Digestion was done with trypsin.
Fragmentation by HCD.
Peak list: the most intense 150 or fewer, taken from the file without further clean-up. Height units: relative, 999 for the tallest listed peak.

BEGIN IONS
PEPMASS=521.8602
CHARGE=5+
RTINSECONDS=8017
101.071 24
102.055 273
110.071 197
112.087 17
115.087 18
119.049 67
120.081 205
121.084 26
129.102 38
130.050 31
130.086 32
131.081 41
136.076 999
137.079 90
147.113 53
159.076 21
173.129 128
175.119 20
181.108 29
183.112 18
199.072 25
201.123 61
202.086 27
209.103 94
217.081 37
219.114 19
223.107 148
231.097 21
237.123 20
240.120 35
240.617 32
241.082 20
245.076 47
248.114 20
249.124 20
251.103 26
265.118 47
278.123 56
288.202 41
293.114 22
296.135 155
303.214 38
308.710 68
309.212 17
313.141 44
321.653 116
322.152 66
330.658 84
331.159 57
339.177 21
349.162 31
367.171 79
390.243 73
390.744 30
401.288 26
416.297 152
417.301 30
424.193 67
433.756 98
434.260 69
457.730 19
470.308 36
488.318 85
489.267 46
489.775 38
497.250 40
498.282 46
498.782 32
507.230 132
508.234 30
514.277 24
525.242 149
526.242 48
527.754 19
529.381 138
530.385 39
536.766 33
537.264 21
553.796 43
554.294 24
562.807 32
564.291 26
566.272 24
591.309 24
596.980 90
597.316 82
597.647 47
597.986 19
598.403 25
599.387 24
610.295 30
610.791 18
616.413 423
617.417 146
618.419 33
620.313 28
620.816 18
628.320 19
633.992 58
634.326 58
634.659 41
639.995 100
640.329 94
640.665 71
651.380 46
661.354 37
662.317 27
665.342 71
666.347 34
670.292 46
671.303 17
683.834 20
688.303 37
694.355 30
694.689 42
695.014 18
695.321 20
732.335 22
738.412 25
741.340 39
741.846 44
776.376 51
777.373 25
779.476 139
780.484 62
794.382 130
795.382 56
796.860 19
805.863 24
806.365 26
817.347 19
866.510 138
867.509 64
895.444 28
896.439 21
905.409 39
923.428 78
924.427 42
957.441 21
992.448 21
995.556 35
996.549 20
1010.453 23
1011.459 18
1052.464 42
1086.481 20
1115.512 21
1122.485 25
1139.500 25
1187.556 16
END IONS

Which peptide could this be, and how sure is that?
#1 SAHAGTYEVRFFDEESYSLLRK - 0.99

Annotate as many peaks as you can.
* 147.113 = y1
* 303.214 = y2
* 416.297 = y3
* 529.381 = y4
* 616.413 = y5
* 308.710 = y5++
* 779.476 = y6
* 390.243 = y6++
* 866.510 = y7
* 433.756 = y7++
* 995.556 = y8
* 498.282 = y8++
* 562.807 = y9++
* 620.313 = y10++
* 596.980 = y14+++
* 639.995 = y15+++
* 694.355 = y16+++
* 159.076 = b2
* 296.135 = b3
* 367.171 = b4
* 424.193 = b5
* 525.242 = b6
* 688.303 = b7
* 817.347 = b8
* 536.766 = b10++
* 610.295 = b11++
* 683.834 = b12++
* 741.340 = b13++
* 805.863 = b14++
* 129.102 = y1-H2O
* 130.086 = y1-NH3
* 598.403 = y5-H2O
* 599.387 = y5-NH3
* 489.267 = y8-H2O++
* 553.796 = y9-H2O++
* 278.123 = b3-H2O
* 349.162 = b4-H2O
* 507.230 = b6-H2O
* 670.292 = b7-H2O
* 527.754 = b10-H2O++
* 732.335 = b13-H2O++
* 796.860 = b14-H2O++
* 1086.481 = b19-H2O++
* 131.081 = a2
* 339.177 = a4
* 173.129 = SL-CO internal
* 181.108 = AH-CO internal
* 183.112 = SL-H2O internal
* 199.072 = ES-H2O internal
* 201.123 = SL internal
* 209.103 = AH internal
* 217.081 = ES internal
* 223.107 = SY-CO internal
* 237.123 = TY-CO internal
* 245.076 = DE internal
* 251.103 = SY internal
* 265.118 = TY internal
* 293.114 = YE internal
* 470.308 = SLLR internal
* 566.272 = RFFD internal
* 102.055 = E immonium
* 110.071 = H immonium
* 112.087 = R-NH3 immonium
* 120.081 = F immonium
* 136.076 = Y immonium
* 121.084 = F immonium isotope
* 137.079 = Y immonium isotope
* 309.212 = y5++ isotope
* 390.744 = y6++ isotope
* 417.301 = y3 isotope
* 434.260 = y7++ isotope
* 498.782 = y8++ isotope
* 508.234 = b6-H2O isotope
* 526.242 = b6 isotope
* 530.385 = y4 isotope
* 537.264 = b10++ isotope
* 554.294 = y9-H2O++ isotope
* 597.316 = y14+++ isotope
* 597.647 = y14+++ 2nd isotope
* 597.986 = y14+++ 3rd isotope
* 610.791 = b11++ isotope
* 617.417 = y5 isotope
* 618.419 = y5 2nd isotope
* 620.816 = y10++ isotope
* 640.329 = y15+++ isotope
* 640.665 = y15+++ 2nd isotope
* 694.689 = y16+++ isotope
* 741.846 = b13++ isotope
* 780.484 = y6 isotope
* 806.365 = b14++ isotope
* 867.509 = y7 isotope